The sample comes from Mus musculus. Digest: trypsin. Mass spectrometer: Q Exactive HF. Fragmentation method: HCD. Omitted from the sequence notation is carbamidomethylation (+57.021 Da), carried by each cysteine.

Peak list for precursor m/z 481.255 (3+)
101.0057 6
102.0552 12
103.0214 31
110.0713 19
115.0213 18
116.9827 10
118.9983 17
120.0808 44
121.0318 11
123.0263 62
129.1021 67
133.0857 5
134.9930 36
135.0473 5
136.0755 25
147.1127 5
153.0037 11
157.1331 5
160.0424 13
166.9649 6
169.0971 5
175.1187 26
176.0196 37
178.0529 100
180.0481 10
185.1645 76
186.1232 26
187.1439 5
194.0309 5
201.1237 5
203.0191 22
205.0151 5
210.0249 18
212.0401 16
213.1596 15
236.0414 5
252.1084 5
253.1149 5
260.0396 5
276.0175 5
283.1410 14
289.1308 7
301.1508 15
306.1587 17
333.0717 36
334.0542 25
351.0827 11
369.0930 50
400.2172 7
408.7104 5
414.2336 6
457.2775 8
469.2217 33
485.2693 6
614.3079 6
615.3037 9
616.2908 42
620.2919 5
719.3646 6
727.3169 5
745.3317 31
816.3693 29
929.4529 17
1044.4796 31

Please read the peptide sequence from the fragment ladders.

From precursor m/z 481.255 and charge 3+, the neutral mass comes to 1440.743 Da.

Start at 19.018 (water plus a proton) and follow the y series from the C-terminus:
y1 175.1187: +156.1009 = R
y2 306.1587: +131.0400 = M
y3 469.2217: +163.0630 = Y
y4 616.2908: +147.0691 = F
y5 745.3317: +129.0409 = E
y6 816.3693: +71.0376 = A
y7 929.4529: +113.0836 = L/I
y8 1044.4796: +115.0267 = D
Last y ion to MH+: 397.27 = a gap (residues unknown)

Putting the steps together: {397.27}DLAEFYMR. This is not a full sequence. Any L could be I.

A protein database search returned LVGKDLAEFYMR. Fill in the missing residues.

397.27: LVGK, 397.269 by calculation
Its calculated mass is 1440.744 Da, and the precursor gives 1440.743.

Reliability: 0.99
Assigned peaks: 175.1187 y1; 306.1587 y2; 469.2217 y3; 616.2908 y4; 745.3317 y5; 816.3693 y6; 929.4529 y7; 1044.4796 y8; 615.3037 y10++; 213.1596 b2; 289.1308 y2-NH3; 727.3169 y5-H2O; 185.1645 a2; 301.1508 internal-GKD; 400.2172 internal-VGKD; 414.2336 internal-GKDL; 102.0552 Imm-E; 120.0808 Imm-F; 136.0755 Imm-Y